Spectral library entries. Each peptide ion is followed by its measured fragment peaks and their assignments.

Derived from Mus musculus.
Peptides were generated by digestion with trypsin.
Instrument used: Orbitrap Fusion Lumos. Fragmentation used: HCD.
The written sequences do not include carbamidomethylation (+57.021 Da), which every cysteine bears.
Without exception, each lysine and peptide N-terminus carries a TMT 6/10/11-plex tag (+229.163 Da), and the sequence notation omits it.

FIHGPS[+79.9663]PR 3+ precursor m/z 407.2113
110.0713 : 95 "immonium H"
112.0870 : 3 "immonium R-NH3"
115.0866 : 3
116.0707 : 2
120.0809 : 3 "immonium F"
139.0866 : 2
140.0820 : 4
155.0815 : 4 "internal GP"
157.1083 : 2 "y1-H2O"
158.0925 : 4 "y1-NH3"
167.0815 : 8
167.0927 : 2 "internal HG-CO"
173.1496 : 3
175.1190 : 24 "y1"
175.1563 : 2
178.2250 : 5
186.1528 : 2
188.1595 : 1
194.0924 : 2
195.0764 : 3
195.0876 : 4 "internal HG"
212.1393 : 3
224.1029 : 6
228.6319 : 3
230.1703 : 45 "tag ion"
231.6674 : 2
248.1808 : 2
254.1612 : 4 "y2-H2O"
255.1452 : 14 "y2-NH3"
268.6152 : 3 "y4++"
272.1718 : 56 "y2"
292.1998 : 2
300.1970 : 7
314.1946 : 11 "b3++"
316.6669 : 3 "y6-H3PO4++"
324.1667 : 7
341.1932 : 10 "y3-H3PO4"
342.7051 : 4 "b4++"
349.2437 : 32 "a1"
351.1773 : 2
352.1613 : 2
359.2036 : 4
361.1618 : 2
369.1880 : 10
376.2354 : 4
376.2548 : 4
377.2386 : 100 "b1"
394.2651 : 6
425.7419 : 2 "b6-H3PO4++"
438.2457 : 16 "y4-H3PO4"
446.3323 : 2
456.2562 : 7
462.3276 : 26 "a2"
465.2567 : 7
477.2568 : 3
489.3207 : 2
490.3226 : 81 "b2"
495.2673 : 22 "y5-H3PO4"
513.2778 : 17
599.3864 : 3 "a3"
627.3815 : 5 "b3"
632.3258 : 4 "y6-H3PO4"
650.3362 : 3
684.4024 : 5 "b4"
ID confidence: 0.99

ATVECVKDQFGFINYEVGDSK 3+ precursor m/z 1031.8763
110.0713 : 8
120.0808 : 11 "immonium F"
136.0758 : 9 "immonium Y"
138.0550 : 16
168.0654 : 4
173.1496 : 10
175.1190 : 5
175.1562 : 5
176.1597 : 5
178.2260 : 13
185.0919 : 4
186.1529 : 6
188.1597 : 10
201.1234 : 4 "internal TV"
204.0867 : 8
213.0870 : 4
229.1669 : 3
230.1703 : 100 "tag ion"
248.1808 : 23
250.1185 : 3
273.2126 : 13 "a1"
301.2074 : 14 "b1"
313.2440 : 5
358.2285 : 3
374.2601 : 4 "a2"
376.2760 : 18 "y1"
402.2554 : 13 "b2"
457.2980 : 4
463.3080 : 56 "y2"
473.3286 : 8 "a3"
501.3239 : 8 "b3"
578.3347 : 8 "y3"
601.3536 : 3 "internal KDQ"
602.3716 : 6 "a4"
623.8650 : 3 "b7++"
630.3669 : 17 "b4"
635.3567 : 25 "y4"
681.3792 : 25 "b8++"
689.8932 : 4
731.4120 : 3
734.4250 : 15 "y5"
745.4092 : 8 "b9++"
762.4035 : 4 "a5"
790.3970 : 14 "b5"
804.9459 : 8
818.9426 : 6 "b10++"
847.4532 : 16 "b11++"
863.4678 : 10 "y6"
889.4658 : 8 "b6"
906.9892 : 14
920.9867 : 9 "b12++"
977.5289 : 6 "b13++"
1026.5327 : 13 "y7"
1034.5503 : 10 "b14++"
1116.5784 : 4
1123.5498 : 4 "y8-NH3"
1140.5723 : 12 "y8"
1204.6256 : 5
1206.6326 : 7
1253.6561 : 5 "y9"
1361.7465 : 9 "b8"
1457.7534 : 3 "y11"
1469.7479 : 3
1732.8790 : 3 "y13"
ID confidence: 0.99

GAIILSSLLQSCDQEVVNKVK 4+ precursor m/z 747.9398
175.1188 : 7
178.2243 : 13
230.1702 : 16 "tag ion"
243.1339 : 6
245.0768 : 8
303.1778 : 4
344.1454 : 4
349.2442 : 9 "y5+++"
358.2289 : 4 "b2"
376.2758 : 12 "y1"
383.7551 : 5
393.2335 : 5
418.2655 : 6
435.7135 : 6
446.1817 : 6
463.2084 : 24
471.3129 : 21 "b3"
473.8260 : 6 "y4++"
475.3442 : 7 "y2"
485.2478 : 8
523.3608 : 10 "y5++"
534.7821 : 4
556.2970 : 4
572.8950 : 8 "y6++"
576.2927 : 22
584.3972 : 48 "b4"
637.4162 : 4 "y7++"
670.3403 : 16
689.3768 : 25
692.9332 : 6 "y8-NH3++"
697.4815 : 15 "b5"
701.4456 : 11 "y8++"
713.3817 : 5
741.3776 : 25
758.9598 : 9 "y9++"
766.5027 : 8 "b6-H2O"
784.5140 : 9 "b6"
818.4194 : 38
835.5245 : 5
838.9741 : 10 "y10++"
842.4248 : 9
853.5347 : 28 "b7-H2O"
869.4173 : 7
870.4199 : 100
871.5454 : 14 "b7"
882.4902 : 22 "y11++"
931.5033 : 18
938.0084 : 12 "y12-NH3++"
941.4928 : 5
946.5205 : 10 "y12++"
946.6453 : 9 "y4"
966.6195 : 9 "b8-H2O"
969.4880 : 46
984.6285 : 6 "b8"
1003.0613 : 5 "y13++"
1042.5365 : 4
1045.7134 : 8 "y5"
1060.5454 : 13
1068.5570 : 12
1097.7136 : 4 "b9"
1175.5729 : 30
1183.5841 : 13
1274.6417 : 11
1312.6265 : 18
ID confidence: 0.99